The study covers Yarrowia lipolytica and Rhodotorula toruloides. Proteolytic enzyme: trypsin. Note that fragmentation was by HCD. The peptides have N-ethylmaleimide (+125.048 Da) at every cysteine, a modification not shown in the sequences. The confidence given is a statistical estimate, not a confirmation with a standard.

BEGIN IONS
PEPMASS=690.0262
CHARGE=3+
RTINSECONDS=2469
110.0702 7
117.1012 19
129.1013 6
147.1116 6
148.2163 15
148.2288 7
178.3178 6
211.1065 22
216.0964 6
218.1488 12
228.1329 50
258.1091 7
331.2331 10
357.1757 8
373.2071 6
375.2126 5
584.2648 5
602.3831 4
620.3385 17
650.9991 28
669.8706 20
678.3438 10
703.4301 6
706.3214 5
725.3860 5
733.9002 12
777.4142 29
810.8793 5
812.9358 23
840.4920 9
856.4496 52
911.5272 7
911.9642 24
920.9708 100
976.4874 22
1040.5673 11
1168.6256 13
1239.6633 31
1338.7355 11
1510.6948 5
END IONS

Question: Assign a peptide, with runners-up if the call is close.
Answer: VQESASQVAQEAHTTAVIAK
Est. probability: 99%

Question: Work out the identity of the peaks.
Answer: 110.0702 [imm. H], 129.1013 [y(1)-H2O], 147.1116 [y(1)], 211.1065 [b(2)-NH3], 216.0964 [internal-SQ], 218.1488 [y(2)], 228.1329 [b(2)], 258.1091 [internal-QE], 331.2331 [y(3)], 357.1757 [b(3)], 373.2071 [internal-TTAV], 584.2648 [b(6)-H2O], 602.3831 [y(6)], 620.3385 [y(12)++], 669.8706 [y(13)++], 703.4301 [y(7)], 725.3860 [y(14)-NH3++], 733.9002 [y(14)++], 777.4142 [y(15)++], 810.8793 [b(16)-H2O++], 812.9358 [y(16)++], 840.4920 [y(8)], 856.4496 [y(17)++], 911.5272 [y(9)], 911.9642 [y(18)-H2O++], 920.9708 [y(18)++], 976.4874 [y(19)-NH3++], 1040.5673 [y(10)], 1168.6256 [y(11)], 1239.6633 [y(12)], 1338.7355 [y(13)]

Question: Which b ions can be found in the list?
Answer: b2 and b3.

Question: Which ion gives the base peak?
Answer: The ion observed at m/z 920.9708 is y(18)++. It represents the last 18 residues (ESASQVAQEAHTTAVIAK), charge 2+.